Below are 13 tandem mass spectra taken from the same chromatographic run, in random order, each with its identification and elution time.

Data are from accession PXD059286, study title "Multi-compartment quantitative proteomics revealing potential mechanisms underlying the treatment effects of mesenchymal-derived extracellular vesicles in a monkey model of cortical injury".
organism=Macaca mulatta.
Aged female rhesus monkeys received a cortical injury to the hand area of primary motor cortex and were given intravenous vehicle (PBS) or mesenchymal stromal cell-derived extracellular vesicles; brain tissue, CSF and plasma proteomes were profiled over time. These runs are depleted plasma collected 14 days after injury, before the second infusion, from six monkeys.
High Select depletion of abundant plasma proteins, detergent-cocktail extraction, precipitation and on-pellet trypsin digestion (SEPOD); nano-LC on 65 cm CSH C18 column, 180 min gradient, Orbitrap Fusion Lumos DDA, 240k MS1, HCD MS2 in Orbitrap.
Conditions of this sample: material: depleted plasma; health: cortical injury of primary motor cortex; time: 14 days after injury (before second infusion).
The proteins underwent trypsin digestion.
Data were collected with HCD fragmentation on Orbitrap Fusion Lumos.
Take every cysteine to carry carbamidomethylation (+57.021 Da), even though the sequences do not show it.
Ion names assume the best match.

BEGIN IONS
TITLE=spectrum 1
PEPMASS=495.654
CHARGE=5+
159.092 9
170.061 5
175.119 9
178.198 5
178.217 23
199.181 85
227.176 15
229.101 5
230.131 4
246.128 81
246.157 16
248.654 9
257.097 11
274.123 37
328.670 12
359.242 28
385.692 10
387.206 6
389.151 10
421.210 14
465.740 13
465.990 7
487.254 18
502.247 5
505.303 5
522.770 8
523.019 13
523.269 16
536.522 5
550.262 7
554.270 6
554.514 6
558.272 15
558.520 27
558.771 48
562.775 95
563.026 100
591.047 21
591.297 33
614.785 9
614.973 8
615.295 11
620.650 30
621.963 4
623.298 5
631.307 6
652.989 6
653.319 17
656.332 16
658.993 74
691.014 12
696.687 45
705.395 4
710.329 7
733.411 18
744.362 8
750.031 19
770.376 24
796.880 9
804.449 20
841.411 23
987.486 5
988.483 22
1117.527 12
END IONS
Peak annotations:
175.119: y1 +R
246.157: y2 +A
359.242: y3 +L
248.654: y4++ +H
656.332: y5 +C
328.670: y5++
770.376: y6 +N
385.692: y6++
841.411: y7 +A
421.210: y7++
988.483: y8 +F
1117.527: y9 +E
623.298: y10++ +Q
620.650: y16+++
658.993: y17+++ +D
696.687: y18+++ +L
750.031: y19+++ +C
227.176: b2 +LL
387.206: b3 +C
550.262: y9-H2O++
614.785: y10-NH3++
199.181: a2
389.151: CLD internal
Peptide candidates:
1) LLCLDGSRKSVQEFANCHLAR (prob. 99%)
RT: 67.4 min

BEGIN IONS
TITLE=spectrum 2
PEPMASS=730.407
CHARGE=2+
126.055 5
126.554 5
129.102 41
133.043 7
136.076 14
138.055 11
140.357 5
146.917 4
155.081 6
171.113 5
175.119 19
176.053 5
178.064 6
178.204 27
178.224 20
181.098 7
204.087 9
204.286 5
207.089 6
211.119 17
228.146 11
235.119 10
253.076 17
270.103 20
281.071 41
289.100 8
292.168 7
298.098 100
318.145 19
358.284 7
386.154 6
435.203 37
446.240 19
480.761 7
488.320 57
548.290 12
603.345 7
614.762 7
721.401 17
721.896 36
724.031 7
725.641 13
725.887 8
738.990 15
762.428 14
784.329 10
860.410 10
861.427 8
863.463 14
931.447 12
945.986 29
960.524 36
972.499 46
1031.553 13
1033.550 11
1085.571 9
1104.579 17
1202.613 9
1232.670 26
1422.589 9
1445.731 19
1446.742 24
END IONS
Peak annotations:
175.119: y1 +R
488.320: y4 +IIS
603.345: y5 +D
1033.550: y9
1104.579: y10 +A
1232.670: y11 +K
228.146: b2 +AR
972.499: b9
1085.571: b10 +I
211.119: b2-NH3
721.401: prec-H2O++
721.896: prec-NH3++
Peptide candidates:
1) ARKAMAVEDIISR (prob. 99%)
RT: 44.3 min

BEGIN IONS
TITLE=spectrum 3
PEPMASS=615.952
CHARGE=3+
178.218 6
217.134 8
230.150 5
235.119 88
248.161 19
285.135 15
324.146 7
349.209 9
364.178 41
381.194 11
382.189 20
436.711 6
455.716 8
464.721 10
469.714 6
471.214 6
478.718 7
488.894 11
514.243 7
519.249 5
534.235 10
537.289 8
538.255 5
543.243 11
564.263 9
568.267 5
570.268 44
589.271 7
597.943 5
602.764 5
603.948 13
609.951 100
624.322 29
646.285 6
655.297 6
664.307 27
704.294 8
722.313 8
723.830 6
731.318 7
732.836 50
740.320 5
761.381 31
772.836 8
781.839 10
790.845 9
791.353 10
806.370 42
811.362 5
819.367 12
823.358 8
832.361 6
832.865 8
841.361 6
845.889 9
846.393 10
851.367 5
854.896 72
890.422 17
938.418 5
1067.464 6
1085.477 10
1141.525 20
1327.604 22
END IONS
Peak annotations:
248.161: y2 +TK
349.209: y3 +T
537.289: y5 +ST
624.322: y6 +S
761.381: y7 +H
381.194: y7++
890.422: y8 +E
514.243: y9++ +H
1141.525: y11 +GG
1327.604: y12 +W
664.307: y12++
732.836: y13++ +H
488.894: y13+++
806.370: y14++ +F
854.896: y15++ +P
570.268: y15+++
235.119: b2 +HP
382.189: b3 +F
519.249: b4 +H
819.367: b7 +WGG
478.718: b8++ +H
1085.477: b9 +E
543.243: b9++
230.150: y2-H2O
436.711: y8-H2O++
723.830: y13-H2O++
845.889: y15-H2O++
364.178: b3-H2O
938.418: b8-H2O
469.714: b8-H2O++
1067.464: b9-H2O
534.235: b9-H2O++
602.764: b10-H2O++
646.285: b11-H2O++
740.320: b13-H2O++
790.845: b14-H2O++
841.361: b15-H2O++
609.951: prec-H2O+++
285.135: FH internal
324.146: HW internal
471.214: FHW internal
568.267: PFHW internal
791.353: b14-H2O++ isotope
846.393: y15-H2O++ isotope
Peptide candidates:
1) HPFHWGGHEHSSTTTK (prob. 99%)
RT: 24.6 min

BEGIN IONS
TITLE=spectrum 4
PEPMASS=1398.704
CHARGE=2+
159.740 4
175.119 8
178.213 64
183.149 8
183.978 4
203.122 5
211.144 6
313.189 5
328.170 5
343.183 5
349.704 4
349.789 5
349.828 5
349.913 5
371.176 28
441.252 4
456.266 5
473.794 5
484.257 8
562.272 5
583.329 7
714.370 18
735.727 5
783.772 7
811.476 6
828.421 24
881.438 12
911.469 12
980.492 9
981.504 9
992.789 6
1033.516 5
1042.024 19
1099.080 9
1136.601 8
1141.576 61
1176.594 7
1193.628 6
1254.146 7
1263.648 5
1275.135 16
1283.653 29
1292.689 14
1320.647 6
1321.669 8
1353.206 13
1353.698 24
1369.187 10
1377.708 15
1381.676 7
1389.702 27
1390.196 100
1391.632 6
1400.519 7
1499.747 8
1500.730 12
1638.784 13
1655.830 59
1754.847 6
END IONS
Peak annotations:
175.119: y1 +R
562.272: y5
881.438: y8 +GYV
980.492: y9 +V
1136.601: y10 +R
1193.628: y11 +G
1292.689: y12 +V
1655.830: y15 +YAE
828.421: y15++
1042.024: y19++
1283.653: y23++
328.170: b3 +VMP
441.252: b4 +I
714.370: b6 +CL
1141.576: b10
1176.594: y11-NH3
1638.784: y15-NH3
1033.516: y19-NH3++
1275.135: y23-NH3++
203.122: a2
1389.702: prec-H2O++
1390.196: prec-NH3++
183.149: PI-CO internal
211.144: PI internal
313.189: PSK internal
371.176: PIC internal
484.257: PICL internal
Peptide candidates:
1) VMPICLPSKDYAEVGRVGYVSGWGR (prob. 99%)
RT: 106.4 min

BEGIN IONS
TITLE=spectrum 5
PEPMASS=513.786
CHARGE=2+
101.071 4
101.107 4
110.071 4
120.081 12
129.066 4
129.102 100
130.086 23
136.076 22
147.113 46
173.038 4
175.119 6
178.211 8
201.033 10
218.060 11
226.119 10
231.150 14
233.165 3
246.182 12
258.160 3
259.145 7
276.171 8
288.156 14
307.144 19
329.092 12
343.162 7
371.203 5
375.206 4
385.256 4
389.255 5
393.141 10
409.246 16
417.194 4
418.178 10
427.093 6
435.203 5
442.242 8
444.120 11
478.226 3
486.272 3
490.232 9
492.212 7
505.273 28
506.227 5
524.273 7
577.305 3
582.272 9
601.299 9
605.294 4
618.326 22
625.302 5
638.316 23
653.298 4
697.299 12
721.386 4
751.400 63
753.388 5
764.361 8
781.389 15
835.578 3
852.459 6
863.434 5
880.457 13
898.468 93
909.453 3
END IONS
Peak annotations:
147.113: y1 +K
246.182: y2 +V
409.246: y3 +Y
524.273: y4 +D
638.316: y5 +N
751.400: y6 +I
898.468: y7 +F
276.171: b2 +KF
389.255: b3 +I
618.326: b5 +ND
781.389: b6 +Y
880.457: b7 +V
129.102: y1-H2O
130.086: y1-NH3
258.160: b2-H2O
259.145: b2-NH3
486.272: b4-NH3
601.299: b5-NH3
764.361: b6-NH3
863.434: b7-NH3
101.107: a1
852.459: a7
505.273: prec-NH3++
343.162: IND internal
375.206: FIN internal
393.141: NDY internal
490.232: FIND internal
492.212: NDYV internal
506.227: INDY internal
120.081: F immonium
136.076: Y immonium
Peptide candidates:
1) KFINDYVK (prob. 99%)
RT: 38.4 min

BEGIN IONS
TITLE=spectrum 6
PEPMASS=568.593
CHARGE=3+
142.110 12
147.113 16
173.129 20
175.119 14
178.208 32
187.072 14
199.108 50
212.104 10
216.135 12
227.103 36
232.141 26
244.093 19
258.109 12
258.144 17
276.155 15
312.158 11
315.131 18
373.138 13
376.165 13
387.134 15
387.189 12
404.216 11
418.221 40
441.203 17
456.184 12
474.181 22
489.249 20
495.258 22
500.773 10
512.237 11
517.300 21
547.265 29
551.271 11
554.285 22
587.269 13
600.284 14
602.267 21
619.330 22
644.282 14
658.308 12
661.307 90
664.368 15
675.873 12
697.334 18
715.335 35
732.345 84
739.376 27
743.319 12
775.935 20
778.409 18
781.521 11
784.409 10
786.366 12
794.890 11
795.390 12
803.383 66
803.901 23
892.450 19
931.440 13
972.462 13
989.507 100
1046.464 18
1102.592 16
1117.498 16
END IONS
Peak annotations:
175.119: y1 +R
232.141: y2 +G
418.221: y3 +W
547.265: y4 +E
661.307: y5 +N
732.345: y6 +A
803.383: y7 +A
931.440: y8 +Q
1046.464: y9 +D
1117.498: y10 +A
258.109: b3 +GAE
373.138: b4 +D
474.181: b5 +T
587.269: b6 +L
658.308: b7 +A
644.282: y5-NH3
786.366: y7-NH3
315.131: ADQ internal
Peptide candidates:
1) GAEDTLADQAANEWGR (prob. 99%)
RT: 72.2 min

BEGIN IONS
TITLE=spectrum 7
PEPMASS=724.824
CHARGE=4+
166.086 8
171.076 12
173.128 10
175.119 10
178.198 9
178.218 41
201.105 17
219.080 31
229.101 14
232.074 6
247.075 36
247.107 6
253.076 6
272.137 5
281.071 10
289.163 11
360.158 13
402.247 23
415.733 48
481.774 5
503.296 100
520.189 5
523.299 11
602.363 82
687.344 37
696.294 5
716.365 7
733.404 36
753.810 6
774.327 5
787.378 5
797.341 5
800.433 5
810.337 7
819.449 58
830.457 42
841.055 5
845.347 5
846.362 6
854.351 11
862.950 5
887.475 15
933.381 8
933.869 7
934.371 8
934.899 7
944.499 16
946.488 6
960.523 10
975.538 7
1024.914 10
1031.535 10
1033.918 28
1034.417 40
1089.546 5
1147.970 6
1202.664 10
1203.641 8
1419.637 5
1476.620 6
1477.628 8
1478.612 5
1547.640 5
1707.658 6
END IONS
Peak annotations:
175.119: y1 +R
289.163: y2 +N
402.247: y3 +L
503.296: y4 +T
602.363: y5 +V
733.404: y6 +M
830.457: y7 +P
415.733: y7++
887.475: y8 +G
944.499: y9 +G
1031.535: y10 +S
247.075: b2 +DM
360.158: b3 +I
520.189: b4 +C
1034.417: b9
696.294: b13++
933.381: b18++
1033.918: b21++ +SGG
1147.970: b23++ +PM
272.137: y2-NH3
1024.914: b21-H2O++
219.080: a2
201.105: PM-CO internal
229.101: PM internal
232.074: CA internal
Peptide candidates:
1) DMICAGEKEGGKDACAGDSGGPMVTLNR (prob. 99%)
RT: 57.6 min

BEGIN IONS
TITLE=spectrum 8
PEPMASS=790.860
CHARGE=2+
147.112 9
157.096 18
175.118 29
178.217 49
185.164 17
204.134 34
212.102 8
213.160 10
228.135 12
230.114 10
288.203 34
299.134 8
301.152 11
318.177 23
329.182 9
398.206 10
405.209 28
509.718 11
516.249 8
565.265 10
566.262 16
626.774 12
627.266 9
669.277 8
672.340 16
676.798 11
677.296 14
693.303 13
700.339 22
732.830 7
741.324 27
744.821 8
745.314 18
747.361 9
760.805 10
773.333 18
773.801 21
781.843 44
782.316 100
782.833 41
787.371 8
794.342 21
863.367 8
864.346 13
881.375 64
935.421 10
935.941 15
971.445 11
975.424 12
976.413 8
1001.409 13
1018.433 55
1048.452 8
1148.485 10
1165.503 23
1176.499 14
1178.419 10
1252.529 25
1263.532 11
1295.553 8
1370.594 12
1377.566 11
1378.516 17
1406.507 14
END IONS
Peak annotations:
147.112: y1 +K
204.134: y2 +G
318.177: y3 +N
405.209: y4 +S
693.303: y6 +CQ
794.342: y7 +T
881.375: y8 +S
1018.433: y9 +H
509.718: y9++
1165.503: y10 +F
1252.529: y11 +S
626.774: y11++
677.296: y12++ +T
741.324: y14++ +GA
157.096: b2 +VG
228.135: b3 +A
329.182: b4 +T
700.339: b7 +SFH
787.371: b8 +S
1048.452: b10 +TC
1176.499: b11 +Q
1263.532: b12 +S
1377.566: b13 +N
301.152: y3-NH3
516.249: y5-NH3
863.367: y8-H2O
864.346: y8-NH3
1001.409: y9-NH3
1148.485: y10-NH3
398.206: b5-H2O
672.340: a7
781.843: prec-H2O++
212.102: GAT-H2O internal
230.114: GAT internal
Peptide candidates:
1) VGATSFHSTCQSNGK (prob. 99%)
RT: 23.8 min

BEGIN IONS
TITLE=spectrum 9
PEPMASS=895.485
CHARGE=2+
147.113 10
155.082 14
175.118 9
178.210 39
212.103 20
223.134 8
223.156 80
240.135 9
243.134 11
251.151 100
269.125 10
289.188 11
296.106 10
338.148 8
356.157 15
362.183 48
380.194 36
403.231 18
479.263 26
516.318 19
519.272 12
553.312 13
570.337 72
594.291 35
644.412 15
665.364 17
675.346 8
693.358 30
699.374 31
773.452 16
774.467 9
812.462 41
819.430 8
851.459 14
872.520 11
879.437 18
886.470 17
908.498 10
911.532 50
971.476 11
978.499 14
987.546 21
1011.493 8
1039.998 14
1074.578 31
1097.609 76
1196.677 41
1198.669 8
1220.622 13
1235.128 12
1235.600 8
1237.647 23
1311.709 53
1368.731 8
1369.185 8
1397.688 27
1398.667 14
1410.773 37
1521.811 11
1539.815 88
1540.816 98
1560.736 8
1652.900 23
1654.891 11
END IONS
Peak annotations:
175.118: y1 +R
570.337: y5
699.374: y6 +E
812.462: y7 +I
911.532: y8 +V
1097.609: y9 +W
1196.677: y10 +V
1311.709: y11 +D
1410.773: y12 +V
1539.815: y13 +E
1652.900: y14 +L
251.151: b2 +HL
380.194: b3 +E
479.263: b4 +V
594.291: b5 +D
693.358: b6 +V
879.437: b7 +W
978.499: b8 +V
1220.622: b10 +IE
553.312: y5-NH3
1521.811: y13-H2O
362.183: b3-H2O
675.346: b6-H2O
223.156: a2
665.364: a6
886.470: prec-H2O++
243.134: LE internal
1540.816: y13 isotope
Peptide candidates:
1) HLEVDVWVIEPQGIR (prob. 99%)
RT: 115.2 min

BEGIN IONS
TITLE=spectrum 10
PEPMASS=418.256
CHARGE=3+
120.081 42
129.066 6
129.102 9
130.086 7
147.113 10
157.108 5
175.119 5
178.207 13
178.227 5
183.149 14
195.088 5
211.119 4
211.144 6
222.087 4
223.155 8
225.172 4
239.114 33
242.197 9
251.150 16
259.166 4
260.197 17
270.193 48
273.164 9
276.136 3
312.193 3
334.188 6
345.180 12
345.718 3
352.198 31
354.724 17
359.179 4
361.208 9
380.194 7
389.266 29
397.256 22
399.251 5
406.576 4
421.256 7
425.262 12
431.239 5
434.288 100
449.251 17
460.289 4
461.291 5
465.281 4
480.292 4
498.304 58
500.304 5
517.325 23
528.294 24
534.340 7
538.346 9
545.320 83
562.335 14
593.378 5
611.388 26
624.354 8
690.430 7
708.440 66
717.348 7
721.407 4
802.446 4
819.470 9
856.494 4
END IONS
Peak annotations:
147.113: y1 +K
260.197: y2 +L
397.256: y3 +H
498.304: y4 +T
611.388: y5 +L
708.440: y6 +P
354.724: y6++
270.193: b2 +RL
545.320: b4 +FQ
273.164: b4++
129.102: y1-H2O
130.086: y1-NH3
480.292: y4-H2O
593.378: y5-H2O
690.430: y6-H2O
345.718: y6-H2O++
819.470: y7-NH3
399.251: b3-H2O
528.294: b4-NH3
242.197: a2
389.266: a3
517.325: a4
183.149: PL-CO internal
211.119: TH-CO internal
211.144: PL internal
223.155: HL-CO internal
239.114: TH internal
251.150: HL internal
276.136: FQ internal
312.193: PLT internal
334.188: LTH-H2O internal
352.198: LTH internal
449.251: PLTH internal
465.281: LTHL internal
562.335: PLTHL internal
120.081: F immonium
Peptide candidates:
1) RLFQPLTHLK (prob. 99%)
RT: 48.4 min

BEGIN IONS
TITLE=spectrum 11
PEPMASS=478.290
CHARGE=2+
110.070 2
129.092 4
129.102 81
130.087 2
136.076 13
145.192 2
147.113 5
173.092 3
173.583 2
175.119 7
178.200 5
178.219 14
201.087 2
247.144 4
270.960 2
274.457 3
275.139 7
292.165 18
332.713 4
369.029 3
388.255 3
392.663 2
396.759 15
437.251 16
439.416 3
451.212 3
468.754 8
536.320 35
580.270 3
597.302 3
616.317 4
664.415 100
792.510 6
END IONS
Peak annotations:
175.119: y1 +R
437.251: y3 +VY
536.320: y4 +V
664.415: y5 +K
332.713: y5++
792.510: y6 +K
396.759: y6++
292.165: b2 +YK
275.139: b2-NH3
136.076: Y immonium
Peptide candidates:
1) YKKVVYR (prob. 99%)
RT: 22.8 min

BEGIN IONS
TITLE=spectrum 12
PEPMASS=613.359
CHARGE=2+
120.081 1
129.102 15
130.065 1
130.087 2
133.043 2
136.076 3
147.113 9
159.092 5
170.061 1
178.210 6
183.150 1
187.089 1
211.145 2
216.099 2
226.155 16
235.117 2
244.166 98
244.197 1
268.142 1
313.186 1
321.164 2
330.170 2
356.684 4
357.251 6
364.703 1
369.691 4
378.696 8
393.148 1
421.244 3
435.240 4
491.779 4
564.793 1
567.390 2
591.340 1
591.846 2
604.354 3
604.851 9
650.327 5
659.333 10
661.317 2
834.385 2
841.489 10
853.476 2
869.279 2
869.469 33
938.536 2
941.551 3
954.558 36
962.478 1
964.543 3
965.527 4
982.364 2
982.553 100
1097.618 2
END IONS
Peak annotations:
147.113: y1 +K
244.166: y2 +P
357.251: y3 +L
567.390: y5 +PL
941.551: y8 +LCT
659.333: b5
330.170: b5++
378.696: b6++ +P
869.469: b7 +L
435.240: b7++
982.553: b8 +L
491.779: b8++
129.102: y1-H2O
130.087: y1-NH3
226.155: y2-H2O
268.142: b2-NH3
321.164: b5-H2O++
369.691: b6-H2O++
964.543: b8-H2O
965.527: b8-NH3
954.558: a8
604.354: prec-H2O++
604.851: prec-NH3++
183.150: PL-CO internal
211.145: PL internal
133.043: C(cam) immonium
Peptide candidates:
1) QRLCTPLLPK (prob. 99%)
RT: 51.3 min

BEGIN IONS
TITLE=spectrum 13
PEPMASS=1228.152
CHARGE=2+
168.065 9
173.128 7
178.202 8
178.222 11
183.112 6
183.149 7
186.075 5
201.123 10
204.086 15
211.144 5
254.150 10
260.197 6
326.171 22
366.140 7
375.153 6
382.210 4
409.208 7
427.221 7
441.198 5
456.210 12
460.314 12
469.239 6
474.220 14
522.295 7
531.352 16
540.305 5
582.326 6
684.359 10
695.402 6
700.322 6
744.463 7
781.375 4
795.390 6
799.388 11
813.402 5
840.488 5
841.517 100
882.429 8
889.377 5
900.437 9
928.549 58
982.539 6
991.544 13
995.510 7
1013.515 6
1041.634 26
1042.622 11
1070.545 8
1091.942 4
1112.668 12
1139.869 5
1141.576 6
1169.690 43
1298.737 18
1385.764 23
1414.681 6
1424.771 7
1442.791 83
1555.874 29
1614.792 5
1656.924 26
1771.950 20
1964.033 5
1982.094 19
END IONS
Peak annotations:
260.197: y2 +LK
460.314: y4 +SL
531.352: y5 +A
744.463: y8 +GGV
841.517: y9 +P
928.549: y10 +S
1041.634: y11 +L
1112.668: y12 +A
1169.690: y13 +G
1298.737: y14 +E
1385.764: y15 +S
1442.791: y16 +G
1555.874: y17 +L
1656.924: y18 +T
1771.950: y19 +D
1982.094: y21 +PL
991.544: y21++
201.123: b2 +VT
474.220: b5 +ASD
684.359: b7 +PL
799.388: b8 +D
900.437: b9 +T
1013.515: b10 +L
1070.545: b11 +G
1414.681: b15
1614.792: b17 +LS
1424.771: y16-H2O
982.539: y21-H2O++
183.112: b2-H2O
254.150: b3-H2O
456.210: b5-H2O
781.375: b8-H2O
882.429: b9-H2O
995.510: b10-H2O
173.128: a2
183.149: PL-CO internal
211.144: PL internal
326.171: DPL internal
375.153: TASD internal
382.210: PGGVA internal
427.221: PLDT internal
441.198: DPLD internal
469.239: PGGVAS internal
540.305: PLDTL internal
Peptide candidates:
1) VTASDPLDTLGSEGALSPGGVASLLK (prob. 99%)
RT: 141.3 min